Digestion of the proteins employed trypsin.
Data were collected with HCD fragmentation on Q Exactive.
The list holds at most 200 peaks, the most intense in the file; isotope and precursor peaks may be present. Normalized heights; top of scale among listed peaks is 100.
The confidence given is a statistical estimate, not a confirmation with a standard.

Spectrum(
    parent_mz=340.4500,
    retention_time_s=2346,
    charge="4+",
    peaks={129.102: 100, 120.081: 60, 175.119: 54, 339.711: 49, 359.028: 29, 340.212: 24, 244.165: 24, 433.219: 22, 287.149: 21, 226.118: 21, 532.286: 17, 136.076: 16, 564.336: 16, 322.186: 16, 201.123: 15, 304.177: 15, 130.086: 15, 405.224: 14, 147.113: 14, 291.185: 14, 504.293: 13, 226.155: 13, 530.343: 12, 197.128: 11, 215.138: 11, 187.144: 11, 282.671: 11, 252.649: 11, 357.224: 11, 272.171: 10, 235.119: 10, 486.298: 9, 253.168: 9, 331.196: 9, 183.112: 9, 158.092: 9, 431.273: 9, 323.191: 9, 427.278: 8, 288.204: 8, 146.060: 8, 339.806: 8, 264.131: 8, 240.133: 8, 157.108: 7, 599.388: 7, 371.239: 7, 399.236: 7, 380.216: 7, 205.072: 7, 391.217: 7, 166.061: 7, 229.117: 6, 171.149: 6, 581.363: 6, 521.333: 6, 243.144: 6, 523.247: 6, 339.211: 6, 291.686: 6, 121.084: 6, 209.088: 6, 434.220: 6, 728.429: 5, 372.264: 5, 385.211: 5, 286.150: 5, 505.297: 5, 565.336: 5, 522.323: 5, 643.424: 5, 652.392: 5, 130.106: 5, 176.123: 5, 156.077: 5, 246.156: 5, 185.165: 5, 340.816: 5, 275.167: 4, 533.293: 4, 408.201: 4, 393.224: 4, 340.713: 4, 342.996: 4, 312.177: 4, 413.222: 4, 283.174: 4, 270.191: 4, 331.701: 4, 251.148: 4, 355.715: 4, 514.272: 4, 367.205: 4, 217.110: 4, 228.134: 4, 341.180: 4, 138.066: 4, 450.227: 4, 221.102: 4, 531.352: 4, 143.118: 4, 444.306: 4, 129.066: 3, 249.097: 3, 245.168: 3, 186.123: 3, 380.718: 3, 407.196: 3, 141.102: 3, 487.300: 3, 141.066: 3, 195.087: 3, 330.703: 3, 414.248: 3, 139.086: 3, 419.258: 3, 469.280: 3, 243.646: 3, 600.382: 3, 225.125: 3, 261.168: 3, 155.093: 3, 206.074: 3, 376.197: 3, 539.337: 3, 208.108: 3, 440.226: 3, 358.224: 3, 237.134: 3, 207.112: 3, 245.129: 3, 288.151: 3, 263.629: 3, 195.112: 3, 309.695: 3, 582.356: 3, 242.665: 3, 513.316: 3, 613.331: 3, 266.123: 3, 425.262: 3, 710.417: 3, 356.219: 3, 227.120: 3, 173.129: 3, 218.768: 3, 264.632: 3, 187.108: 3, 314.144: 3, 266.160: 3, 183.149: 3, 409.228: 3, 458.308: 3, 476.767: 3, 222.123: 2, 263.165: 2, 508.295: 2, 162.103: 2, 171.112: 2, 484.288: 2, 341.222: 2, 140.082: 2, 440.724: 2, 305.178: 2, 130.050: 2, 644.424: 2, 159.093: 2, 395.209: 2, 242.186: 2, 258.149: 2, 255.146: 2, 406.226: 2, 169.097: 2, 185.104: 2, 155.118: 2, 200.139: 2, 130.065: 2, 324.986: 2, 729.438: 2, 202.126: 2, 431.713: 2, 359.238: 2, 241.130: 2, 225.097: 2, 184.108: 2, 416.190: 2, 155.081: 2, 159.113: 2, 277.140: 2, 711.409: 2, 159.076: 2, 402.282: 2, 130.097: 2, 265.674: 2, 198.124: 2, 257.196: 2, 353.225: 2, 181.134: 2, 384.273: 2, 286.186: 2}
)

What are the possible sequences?
#1 FREVVELNKPK, probability 0.99

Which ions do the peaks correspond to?
129.102: y(1)-H2O | 120.081: imm. F | 244.165: y(2) | 433.219: b(3) | 287.149: b(2)-NH3 | 532.286: b(4) | 304.177: b(2) | 130.086: y(1)-NH3 | 405.224: a(3) | 147.113: y(1) | 504.293: a(4) | 226.155: y(2)-H2O | 486.298: y(4) | 599.388: y(5) | 121.084: imm. F isotope | 434.220: b(3) isotope | 728.429: y(6) | 372.264: y(3) | 505.297: a(4) isotope | 533.293: b(4) isotope | 355.715: y(6)-H2O++ | 514.272: b(4)-H2O | 217.110: b(3)++ | 245.168: y(2) isotope | 487.300: y(4) isotope | 414.248: y(7)++ | 469.280: y(4)-NH3 | 208.108: b(3)-H2O++ | 288.151: b(2)-NH3 isotope | 582.356: y(5)-NH3 | 710.417: y(6)-H2O | 356.219: y(6)-H2O++ isotope | 484.288: int(REVV) | 305.178: b(2) isotope | 406.226: a(3) isotope | 729.438: y(6) isotope | 416.190: b(3)-NH3 | 711.409: y(6)-NH3

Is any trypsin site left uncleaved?
1, located after R2.

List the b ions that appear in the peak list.
b2, b3 and b4.

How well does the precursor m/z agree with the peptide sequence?
Computed m/z 340.4502, giving -0.7 ppm error.

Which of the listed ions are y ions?
y1, y2, y3, y4, y5, y6 and y7.